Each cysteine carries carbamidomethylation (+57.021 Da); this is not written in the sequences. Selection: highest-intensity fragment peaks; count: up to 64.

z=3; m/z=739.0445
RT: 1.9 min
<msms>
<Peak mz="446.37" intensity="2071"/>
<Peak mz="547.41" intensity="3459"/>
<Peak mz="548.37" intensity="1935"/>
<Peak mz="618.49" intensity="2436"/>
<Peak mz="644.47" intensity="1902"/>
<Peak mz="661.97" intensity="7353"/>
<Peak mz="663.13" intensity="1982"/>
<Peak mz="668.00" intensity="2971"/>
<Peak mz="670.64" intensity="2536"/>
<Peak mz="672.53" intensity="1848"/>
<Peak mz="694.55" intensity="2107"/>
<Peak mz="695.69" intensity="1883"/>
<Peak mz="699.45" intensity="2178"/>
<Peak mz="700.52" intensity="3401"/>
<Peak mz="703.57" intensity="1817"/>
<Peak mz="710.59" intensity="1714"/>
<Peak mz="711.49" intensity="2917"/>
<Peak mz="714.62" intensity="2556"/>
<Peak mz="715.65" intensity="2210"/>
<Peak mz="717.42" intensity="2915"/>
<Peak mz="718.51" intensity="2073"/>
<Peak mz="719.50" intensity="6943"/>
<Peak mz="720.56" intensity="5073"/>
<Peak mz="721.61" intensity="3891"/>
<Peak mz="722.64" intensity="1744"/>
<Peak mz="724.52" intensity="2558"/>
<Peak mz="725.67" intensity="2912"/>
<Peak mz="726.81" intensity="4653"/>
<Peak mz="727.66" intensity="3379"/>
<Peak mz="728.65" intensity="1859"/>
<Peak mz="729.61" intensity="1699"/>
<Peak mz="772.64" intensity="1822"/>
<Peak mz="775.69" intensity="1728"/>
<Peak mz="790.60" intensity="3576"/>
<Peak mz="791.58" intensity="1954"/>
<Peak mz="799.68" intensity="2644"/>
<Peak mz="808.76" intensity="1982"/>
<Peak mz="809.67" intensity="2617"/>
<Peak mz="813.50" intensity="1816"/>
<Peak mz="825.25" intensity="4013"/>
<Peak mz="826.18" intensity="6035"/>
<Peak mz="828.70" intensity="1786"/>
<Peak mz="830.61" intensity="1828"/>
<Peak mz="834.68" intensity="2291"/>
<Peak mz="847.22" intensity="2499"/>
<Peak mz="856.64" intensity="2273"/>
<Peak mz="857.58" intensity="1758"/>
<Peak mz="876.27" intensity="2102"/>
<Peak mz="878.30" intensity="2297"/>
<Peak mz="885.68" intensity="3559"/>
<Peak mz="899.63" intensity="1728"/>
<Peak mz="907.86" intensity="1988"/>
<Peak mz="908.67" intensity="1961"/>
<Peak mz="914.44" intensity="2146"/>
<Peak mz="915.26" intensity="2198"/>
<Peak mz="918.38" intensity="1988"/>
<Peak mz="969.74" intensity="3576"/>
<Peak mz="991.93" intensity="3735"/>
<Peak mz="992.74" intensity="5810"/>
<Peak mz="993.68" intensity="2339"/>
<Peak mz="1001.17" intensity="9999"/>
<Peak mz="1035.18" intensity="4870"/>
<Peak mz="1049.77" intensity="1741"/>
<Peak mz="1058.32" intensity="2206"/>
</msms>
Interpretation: TLWFYNPFVEQATATWLK [99%]
PTMs: none | Chemical formula: C109H151N23O27 | Theoretical neutral mass: 2214.1150 Da | Mass error: -1.5 ppm | Backbone bonds with an ion: 9 of 17 | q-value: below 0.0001 | Precursor neutral mass: 2214.112 Da | Order not fixed by the main ion series: T1-L2, W3-F4, N6-Q11, W16-L17
Interpreted peaks: y3 (446.37) | y4 (547.41) | y5 (618.49) | b5 (711.49) | y6 (719.50) | y7 (790.60) | y7 iso1 (791.58) | b13²⁺ (799.68) | y14²⁺ (834.68) | b15²⁺ (885.68) | b16-H2O²⁺ (969.74) | y16²⁺ (1001.17) | b17²⁺ (1035.18)

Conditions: Protein cleavage by trypsin. For these measurements the instrument was LTQ Orbitrap Velos. The fragment scans are low resolution (about ±0.5 m/z).